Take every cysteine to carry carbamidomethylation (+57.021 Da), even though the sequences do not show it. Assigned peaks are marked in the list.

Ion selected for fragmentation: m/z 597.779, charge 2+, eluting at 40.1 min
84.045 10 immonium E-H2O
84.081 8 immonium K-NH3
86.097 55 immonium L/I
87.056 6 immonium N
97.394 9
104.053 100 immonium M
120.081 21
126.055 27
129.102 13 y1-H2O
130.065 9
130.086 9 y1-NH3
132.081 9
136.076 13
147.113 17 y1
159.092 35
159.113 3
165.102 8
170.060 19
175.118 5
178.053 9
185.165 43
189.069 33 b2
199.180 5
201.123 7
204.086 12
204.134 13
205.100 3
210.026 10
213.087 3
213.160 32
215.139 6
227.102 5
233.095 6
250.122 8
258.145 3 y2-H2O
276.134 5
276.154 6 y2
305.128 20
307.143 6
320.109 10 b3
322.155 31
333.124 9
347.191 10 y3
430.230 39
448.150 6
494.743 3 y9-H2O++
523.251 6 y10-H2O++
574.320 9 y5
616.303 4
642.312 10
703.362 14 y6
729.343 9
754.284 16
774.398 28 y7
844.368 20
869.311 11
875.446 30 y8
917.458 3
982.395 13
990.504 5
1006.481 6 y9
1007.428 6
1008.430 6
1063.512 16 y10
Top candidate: MGMTAENLAEK [firm, 99%]
Modifications: none; Molecular formula: C48H83N13O18S2; Intensity explained: 42%; Backbone bonds with an ion: 9 of 10; From protein: SAM-dependent methyltransferase TRM5/TYW2-type domain-containing protein (PLOB_00008701, A0ABN8QSI3); Residues: 573-583

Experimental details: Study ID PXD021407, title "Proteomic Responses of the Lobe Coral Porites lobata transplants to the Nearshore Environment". The sample was obtained from Porites lobata. The sample: material: coral fragment; extract: host S9 post-mitochondrial protein fraction, tryptic digest. The digesting enzyme was trypsin. Instrument and fragmentation method: Q Exactive, HCD.